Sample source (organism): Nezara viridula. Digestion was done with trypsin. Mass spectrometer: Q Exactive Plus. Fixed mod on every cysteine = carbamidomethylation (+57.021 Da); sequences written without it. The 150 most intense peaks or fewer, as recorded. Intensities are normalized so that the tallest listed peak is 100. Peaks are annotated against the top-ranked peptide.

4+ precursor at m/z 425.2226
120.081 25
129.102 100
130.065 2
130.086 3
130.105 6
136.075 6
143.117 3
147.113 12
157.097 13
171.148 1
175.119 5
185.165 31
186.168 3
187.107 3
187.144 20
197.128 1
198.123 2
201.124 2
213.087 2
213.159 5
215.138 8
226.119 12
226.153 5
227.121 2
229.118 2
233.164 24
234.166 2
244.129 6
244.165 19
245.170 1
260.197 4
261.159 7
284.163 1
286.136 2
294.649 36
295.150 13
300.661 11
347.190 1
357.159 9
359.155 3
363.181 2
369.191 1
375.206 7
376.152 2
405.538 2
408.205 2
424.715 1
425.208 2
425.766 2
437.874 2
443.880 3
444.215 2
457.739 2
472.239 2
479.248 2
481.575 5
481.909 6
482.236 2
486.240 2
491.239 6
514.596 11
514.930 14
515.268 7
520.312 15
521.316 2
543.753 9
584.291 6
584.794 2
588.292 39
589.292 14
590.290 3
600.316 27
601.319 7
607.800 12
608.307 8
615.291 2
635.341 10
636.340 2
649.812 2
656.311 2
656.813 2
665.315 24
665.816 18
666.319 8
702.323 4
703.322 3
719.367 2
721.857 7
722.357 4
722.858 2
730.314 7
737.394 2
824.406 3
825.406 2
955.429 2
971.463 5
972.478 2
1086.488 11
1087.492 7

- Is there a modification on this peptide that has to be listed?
  No, none.

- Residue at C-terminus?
  Lysine, i.e. K.

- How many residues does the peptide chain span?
  The peptide has 15 residues.

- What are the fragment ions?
  120.081 (imm(F)), 129.102 (a2+), 130.086 (y1-NH3+), 130.105 (a2+ iso1), 147.113 (y1+), 157.097 (b2+), 185.165 (internal VI-CO), 186.168 (internal VI-CO iso1), 198.123 (internal PQ-CO), 201.124 (internal ID-CO), 213.159 (internal VI), 226.119 (internal PQ), 226.153 (y2-H2O+), 227.121 (internal PQ iso1), 229.118 (internal ID), 244.129 (internal DK), 244.165 (y2+), 245.170 (y2+ iso1), 300.661 (y5++), 357.159 (internal PQM), 359.155 (internal DKD), 369.191 (y6++), 375.206 (y3+), 405.538 (y10+++), 443.880 (y11+++), 444.215 (y11+++ iso1), 472.239 (internal IDKD), 481.575 (y12+++), 481.909 (y12+++ iso1), 486.240 (y8++), 514.596 (y13+++), 514.930 (y13+++ iso1), 515.268 (y13+++ iso2), 543.753 (y9++), 600.316 (y5+), 601.319 (y5+ iso1), 607.800 (y10++), 608.307 (y10++ iso1), 656.311 (y11-H2O++), 656.813 (y11-H2O++ iso1), 665.315 (y11++), 665.816 (y11++ iso1), 666.319 (y11++ iso2), 721.857 (y12++), 722.357 (y12++ iso1), 722.858 (y12++ iso2), 824.406 (y7+), 825.406 (y7+ iso1)

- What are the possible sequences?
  {"GVVIDKDFSHPQMPK": "near certain"}